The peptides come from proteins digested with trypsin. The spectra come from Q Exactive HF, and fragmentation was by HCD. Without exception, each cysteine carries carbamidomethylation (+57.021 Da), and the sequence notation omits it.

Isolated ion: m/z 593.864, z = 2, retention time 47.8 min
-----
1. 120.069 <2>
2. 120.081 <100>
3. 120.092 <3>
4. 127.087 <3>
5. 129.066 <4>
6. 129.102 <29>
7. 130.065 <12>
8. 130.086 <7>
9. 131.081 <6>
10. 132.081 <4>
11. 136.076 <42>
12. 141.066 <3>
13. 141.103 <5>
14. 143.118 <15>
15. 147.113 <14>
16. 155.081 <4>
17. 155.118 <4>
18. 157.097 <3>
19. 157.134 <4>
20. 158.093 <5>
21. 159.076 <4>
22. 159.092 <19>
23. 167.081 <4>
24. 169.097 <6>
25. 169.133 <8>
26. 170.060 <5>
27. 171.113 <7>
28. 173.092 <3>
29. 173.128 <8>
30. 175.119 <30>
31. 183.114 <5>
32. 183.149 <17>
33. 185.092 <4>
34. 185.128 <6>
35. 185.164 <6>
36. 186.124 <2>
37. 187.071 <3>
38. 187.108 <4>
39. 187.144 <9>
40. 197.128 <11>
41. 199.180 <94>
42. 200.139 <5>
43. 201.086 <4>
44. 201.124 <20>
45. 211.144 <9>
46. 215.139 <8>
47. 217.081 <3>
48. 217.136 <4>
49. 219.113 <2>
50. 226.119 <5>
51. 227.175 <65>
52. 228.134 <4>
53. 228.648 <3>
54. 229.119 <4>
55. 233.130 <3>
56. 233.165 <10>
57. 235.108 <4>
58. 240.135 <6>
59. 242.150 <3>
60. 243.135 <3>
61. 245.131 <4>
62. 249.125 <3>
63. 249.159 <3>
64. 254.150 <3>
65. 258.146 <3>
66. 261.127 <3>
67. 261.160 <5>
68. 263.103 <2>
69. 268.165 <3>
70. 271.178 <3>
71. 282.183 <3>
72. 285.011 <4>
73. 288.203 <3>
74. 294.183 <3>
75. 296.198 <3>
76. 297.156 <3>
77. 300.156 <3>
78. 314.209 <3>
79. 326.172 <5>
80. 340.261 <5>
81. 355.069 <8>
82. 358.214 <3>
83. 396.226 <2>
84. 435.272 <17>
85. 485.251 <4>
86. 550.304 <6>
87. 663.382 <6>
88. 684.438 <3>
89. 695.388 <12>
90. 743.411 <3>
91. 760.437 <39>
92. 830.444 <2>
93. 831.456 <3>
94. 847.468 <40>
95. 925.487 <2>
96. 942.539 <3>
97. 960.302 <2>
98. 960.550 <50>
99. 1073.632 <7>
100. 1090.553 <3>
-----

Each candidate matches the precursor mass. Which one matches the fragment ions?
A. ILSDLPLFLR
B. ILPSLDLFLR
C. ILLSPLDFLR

Answer: C
Match counts for b and y ions: 7 for A, 7 for B and 11 for C.

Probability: 99%
Identified fragments: y1 +R (175.119) | y2 +L (288.203) | y3 +F (435.272) | y4 +D (550.304) | y5 +L (663.382) | y6 +P (760.437) | y7 +S (847.468) | y8 +L (960.550) | y9 +L (1073.632) | b2 +IL (227.175) | b3 +L (340.261) | y1-NH3 (158.093) | y2-NH3 (271.178) | y6-NH3 (743.411) | y7-NH3 (830.444) | y8-H2O (942.539) | a2 (199.180) | internal SP-CO (157.097) | internal SP-H2O (167.081) | internal LS-CO (173.128) | internal LS-H2O (183.114) | internal PL-CO (183.149) | internal SP (185.092) | internal LS (201.124) | internal PL (211.144) | internal LD (229.119) | internal FL-CO (233.165) | internal DF-CO (235.108) | internal FL (261.160) | internal DF (263.103) | internal LLS-H2O (296.198) | internal LLS (314.209) | internal PLD (326.172) | imm. F (120.081)